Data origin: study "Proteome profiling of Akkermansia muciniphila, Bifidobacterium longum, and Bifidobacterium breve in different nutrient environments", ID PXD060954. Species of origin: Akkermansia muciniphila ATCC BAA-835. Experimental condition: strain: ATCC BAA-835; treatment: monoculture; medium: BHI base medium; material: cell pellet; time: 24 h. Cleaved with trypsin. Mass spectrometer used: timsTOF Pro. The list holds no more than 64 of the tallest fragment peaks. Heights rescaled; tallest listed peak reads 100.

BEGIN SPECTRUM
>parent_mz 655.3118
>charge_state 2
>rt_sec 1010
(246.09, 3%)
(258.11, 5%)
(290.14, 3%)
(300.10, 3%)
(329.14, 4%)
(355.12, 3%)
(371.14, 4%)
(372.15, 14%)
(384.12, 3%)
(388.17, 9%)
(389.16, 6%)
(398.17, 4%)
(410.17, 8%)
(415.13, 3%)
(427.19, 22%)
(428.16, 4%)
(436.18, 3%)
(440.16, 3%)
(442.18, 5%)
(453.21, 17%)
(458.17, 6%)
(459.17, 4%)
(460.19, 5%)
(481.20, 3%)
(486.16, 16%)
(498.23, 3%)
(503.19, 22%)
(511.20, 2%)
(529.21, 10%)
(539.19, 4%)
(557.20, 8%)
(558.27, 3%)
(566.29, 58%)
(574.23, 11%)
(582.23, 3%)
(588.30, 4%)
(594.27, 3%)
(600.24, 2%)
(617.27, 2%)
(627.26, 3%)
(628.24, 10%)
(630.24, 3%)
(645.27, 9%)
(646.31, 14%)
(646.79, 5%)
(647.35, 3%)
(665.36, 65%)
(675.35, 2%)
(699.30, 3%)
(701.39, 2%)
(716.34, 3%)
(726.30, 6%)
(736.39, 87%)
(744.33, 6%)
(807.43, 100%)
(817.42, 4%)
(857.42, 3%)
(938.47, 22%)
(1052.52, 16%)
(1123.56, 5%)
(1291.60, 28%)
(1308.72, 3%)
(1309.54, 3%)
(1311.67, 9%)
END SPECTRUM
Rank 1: GEANMAAVLYDR
Certainty: almost certain, 99%
Next best: nothing close
Calculated monoisotopic mass: 1308.6132 Da
Precursor error: -3.2 ppm
Matched intensity: 74%
Bond coverage: 9 of 11
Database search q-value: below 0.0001
Taxon: Akkermansia muciniphila
Observed mass: 1308.609 Da
Peak annotations:
246.09	internal NM
258.11	b3
290.14	y2
355.12	b4-NH3
372.15	b4
388.17	internal ANMA
436.18	y3-NH3
453.21	y3
486.16	b5-NH3
503.19	b5
557.20	b6-NH3
566.29	y4
574.23	b6
627.26	b7-H2O
628.24	b7-NH3
645.27	b7
646.31	p-H2O++
646.79	p-NH3++
647.35	y5-H2O
665.36	y5
716.34	a8
736.39	y6
744.33	b8
807.43	y7
857.42	b9
938.47	y8
1052.52	y9
1123.56	y10